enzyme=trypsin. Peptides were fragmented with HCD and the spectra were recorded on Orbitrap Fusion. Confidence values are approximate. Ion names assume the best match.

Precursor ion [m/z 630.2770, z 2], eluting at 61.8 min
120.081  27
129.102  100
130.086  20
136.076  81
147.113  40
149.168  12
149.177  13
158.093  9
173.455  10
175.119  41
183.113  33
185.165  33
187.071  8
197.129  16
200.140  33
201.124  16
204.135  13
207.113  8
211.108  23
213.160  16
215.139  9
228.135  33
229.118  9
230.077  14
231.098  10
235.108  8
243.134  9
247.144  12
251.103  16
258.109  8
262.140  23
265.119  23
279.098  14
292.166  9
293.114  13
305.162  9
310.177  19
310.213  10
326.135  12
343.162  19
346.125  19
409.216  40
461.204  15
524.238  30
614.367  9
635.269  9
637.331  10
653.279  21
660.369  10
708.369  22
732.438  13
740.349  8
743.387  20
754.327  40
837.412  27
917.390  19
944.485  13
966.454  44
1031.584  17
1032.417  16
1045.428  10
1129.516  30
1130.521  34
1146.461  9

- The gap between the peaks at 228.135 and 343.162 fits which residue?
  The residue mass of aspartate (D) is 115.027, which matches the gap of 115.027.

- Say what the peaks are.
  y1: 147.113
y2: 262.140
y4: 524.238
y5: 653.279
y6: 754.327
y7: 917.390
y8: 1032.417
y9: 1146.461
b2: 228.135
b3: 343.162
y1-H2O: 129.102
y1-NH3: 130.086
y5-H2O: 635.269
b2-NH3: 211.108
b3-NH3: 326.135
a2: 200.140
internal-TED: 346.125
immonium F: 120.081
immonium Y: 136.076

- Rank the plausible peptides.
  #1 LNDYTEDFDK: near certain

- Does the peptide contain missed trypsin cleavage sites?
  Missed cleavages: none.

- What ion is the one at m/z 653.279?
  The signal at m/z 653.279 corresponds to y5, namely the last 5 residues (EDFDK), charge 1+.

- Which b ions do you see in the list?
  b2 and b3.